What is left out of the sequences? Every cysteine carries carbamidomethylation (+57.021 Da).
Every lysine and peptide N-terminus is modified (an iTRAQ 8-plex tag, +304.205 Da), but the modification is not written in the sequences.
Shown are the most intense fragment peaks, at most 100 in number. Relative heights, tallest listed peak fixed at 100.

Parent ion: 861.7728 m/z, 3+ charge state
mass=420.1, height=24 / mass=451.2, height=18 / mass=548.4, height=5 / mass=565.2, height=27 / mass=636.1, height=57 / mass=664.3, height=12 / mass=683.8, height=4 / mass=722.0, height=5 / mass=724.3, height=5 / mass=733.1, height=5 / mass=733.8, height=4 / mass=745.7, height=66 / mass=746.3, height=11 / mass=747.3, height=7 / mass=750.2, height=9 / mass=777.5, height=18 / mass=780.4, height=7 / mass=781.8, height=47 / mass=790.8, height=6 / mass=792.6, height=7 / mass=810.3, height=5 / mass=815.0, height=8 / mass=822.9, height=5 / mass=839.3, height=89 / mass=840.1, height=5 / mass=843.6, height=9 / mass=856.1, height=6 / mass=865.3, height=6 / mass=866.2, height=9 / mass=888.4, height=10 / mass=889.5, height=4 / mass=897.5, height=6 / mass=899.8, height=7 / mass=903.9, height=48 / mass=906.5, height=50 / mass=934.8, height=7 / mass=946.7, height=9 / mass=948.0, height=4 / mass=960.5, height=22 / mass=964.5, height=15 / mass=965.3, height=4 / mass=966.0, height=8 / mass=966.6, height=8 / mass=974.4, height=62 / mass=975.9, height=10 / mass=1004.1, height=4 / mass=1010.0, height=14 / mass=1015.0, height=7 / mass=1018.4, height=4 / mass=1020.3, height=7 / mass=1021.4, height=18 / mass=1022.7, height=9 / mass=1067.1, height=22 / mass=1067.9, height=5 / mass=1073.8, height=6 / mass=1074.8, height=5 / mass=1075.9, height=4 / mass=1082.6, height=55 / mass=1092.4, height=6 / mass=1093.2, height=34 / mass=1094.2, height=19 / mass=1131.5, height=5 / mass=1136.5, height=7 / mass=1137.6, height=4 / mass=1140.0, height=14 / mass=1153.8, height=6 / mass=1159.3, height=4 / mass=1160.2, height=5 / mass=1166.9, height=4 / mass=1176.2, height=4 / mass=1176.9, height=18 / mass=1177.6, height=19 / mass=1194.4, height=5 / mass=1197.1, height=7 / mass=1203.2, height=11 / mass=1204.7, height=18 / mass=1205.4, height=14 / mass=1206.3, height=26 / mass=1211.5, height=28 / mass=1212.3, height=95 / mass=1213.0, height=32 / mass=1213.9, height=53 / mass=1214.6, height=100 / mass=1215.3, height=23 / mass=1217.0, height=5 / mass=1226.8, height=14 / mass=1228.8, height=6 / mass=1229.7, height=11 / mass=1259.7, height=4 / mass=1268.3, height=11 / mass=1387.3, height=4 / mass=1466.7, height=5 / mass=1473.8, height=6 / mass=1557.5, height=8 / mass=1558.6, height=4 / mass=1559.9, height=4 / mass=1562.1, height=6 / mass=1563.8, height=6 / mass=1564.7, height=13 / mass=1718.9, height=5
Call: DTDNDVEPTRDDEIVNK
Confidence: 0.99
Modified residues: only the fixed ones
Share of listed intensity explained: 49%
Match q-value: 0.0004
Precursor neutral mass: 2582.297 Da
Annotated peaks:
b12^2+	839.3
y10^2+	745.7
y14^2+	974.4
b3	636.1
y16^2+	1082.6
y5	906.5
b13^2+	903.9
b11^2+	781.8
b7	1093.2
y2	565.2
b1	420.1
b14^2+	960.5
b16^2+	1067.1
b7 M+1	1094.2
y1	451.2
y4	777.5
y6	1021.4
b6	964.5
b15^2+	1010.0
y3	664.3
y5-H2O	888.4
b4	750.2
y7	1136.5
b5	865.3
b10^2+	724.3
y11^2+	810.3
y12	1718.9
y7 M+1	1137.6
b6 M+1	965.3

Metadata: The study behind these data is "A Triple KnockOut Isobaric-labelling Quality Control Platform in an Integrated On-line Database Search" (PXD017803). Organism: Saccharomyces cerevisiae. The digest was prepared with trypsin. Note that fragmentation was by CID. Fragment masses are of low resolution, good to about 0.5 m/z.